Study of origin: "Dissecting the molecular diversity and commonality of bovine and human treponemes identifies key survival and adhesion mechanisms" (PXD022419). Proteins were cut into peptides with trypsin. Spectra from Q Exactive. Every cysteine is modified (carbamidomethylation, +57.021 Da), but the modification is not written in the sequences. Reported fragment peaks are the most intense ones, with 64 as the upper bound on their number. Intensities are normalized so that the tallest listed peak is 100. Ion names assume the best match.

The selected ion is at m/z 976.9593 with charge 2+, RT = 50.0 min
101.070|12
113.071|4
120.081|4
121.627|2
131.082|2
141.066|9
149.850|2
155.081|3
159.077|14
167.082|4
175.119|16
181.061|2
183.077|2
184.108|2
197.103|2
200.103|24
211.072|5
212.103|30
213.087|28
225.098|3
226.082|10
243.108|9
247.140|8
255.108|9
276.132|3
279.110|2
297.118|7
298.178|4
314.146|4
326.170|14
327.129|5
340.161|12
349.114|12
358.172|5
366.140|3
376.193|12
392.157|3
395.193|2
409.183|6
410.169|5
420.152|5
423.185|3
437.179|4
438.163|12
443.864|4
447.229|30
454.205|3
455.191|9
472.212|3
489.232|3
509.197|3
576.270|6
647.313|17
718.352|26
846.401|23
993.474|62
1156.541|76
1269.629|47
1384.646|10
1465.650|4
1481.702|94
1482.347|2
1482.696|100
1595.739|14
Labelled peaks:
- 175.119: y1+
- 376.193: y3+
- 447.229: y4+
- 576.270: y5+
- 647.313: y6+
- 718.352: y7+
- 846.401: y8+
- 993.474: y9+
- 1156.541: y10+
- 1269.629: y11+
- 1384.646: y12+
- 1481.702: y13+
- 1595.739: y14+
- 159.077: b2+
- 358.172: b4+
- 472.212: b5+
- 141.066: b2-H2O+
- 212.103: b3-H2O+
- 340.161: b4-H2O+
- 454.205: b5-H2O+
- 455.191: b5-NH3+
- 131.082: a2+
- 200.103: internal-AQ
- 213.087: internal-PD
- 243.108: internal-QN
- 276.132: internal-FQ
- 314.146: internal-AQN
- 326.170: internal-PDI
- 327.129: internal-NPD
- 489.232: internal-PDIY
- 101.070: immonium Q
- 120.081: immonium F
- 1482.696: y13+ isotope
Proposed sequence: GTAQNPDIYFQAAEASNR, probability 99%
Molecular formula: C83H125N25O30
Theoretical neutral mass: 1951.9024 Da
Mass error: +0.8 ppm
Order taken from the database: G1-T2, A3-Q4, S16-N17